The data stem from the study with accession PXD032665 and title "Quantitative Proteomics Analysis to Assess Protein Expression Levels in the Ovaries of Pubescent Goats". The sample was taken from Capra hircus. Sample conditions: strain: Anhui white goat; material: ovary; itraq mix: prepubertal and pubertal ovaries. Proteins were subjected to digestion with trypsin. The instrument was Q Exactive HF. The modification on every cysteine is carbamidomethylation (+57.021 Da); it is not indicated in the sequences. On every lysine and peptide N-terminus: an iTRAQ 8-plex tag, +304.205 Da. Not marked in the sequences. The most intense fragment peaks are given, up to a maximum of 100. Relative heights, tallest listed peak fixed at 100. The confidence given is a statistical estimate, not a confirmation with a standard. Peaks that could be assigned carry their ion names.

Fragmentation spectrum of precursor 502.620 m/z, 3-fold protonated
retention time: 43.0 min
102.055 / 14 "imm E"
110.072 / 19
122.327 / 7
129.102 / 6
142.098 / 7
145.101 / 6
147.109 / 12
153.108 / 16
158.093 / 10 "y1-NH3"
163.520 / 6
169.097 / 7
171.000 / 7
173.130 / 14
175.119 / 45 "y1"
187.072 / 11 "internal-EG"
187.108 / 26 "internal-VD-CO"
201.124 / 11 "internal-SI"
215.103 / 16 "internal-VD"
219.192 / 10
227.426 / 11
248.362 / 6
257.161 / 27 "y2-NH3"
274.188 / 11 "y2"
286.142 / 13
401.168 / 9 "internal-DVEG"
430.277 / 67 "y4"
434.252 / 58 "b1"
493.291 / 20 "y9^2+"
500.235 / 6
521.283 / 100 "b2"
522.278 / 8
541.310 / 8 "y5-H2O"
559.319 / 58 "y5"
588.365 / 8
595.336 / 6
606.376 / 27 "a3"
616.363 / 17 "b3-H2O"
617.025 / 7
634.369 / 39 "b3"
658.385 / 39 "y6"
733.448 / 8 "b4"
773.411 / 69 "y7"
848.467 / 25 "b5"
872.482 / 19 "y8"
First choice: ESIVDVEGVVR - 0.99
Mods: only the fixed ones | Theoretical neutral mass: 1504.8404 Da | Explained intensity: 80% | Backbone bonds with an ion: 9 of 10 | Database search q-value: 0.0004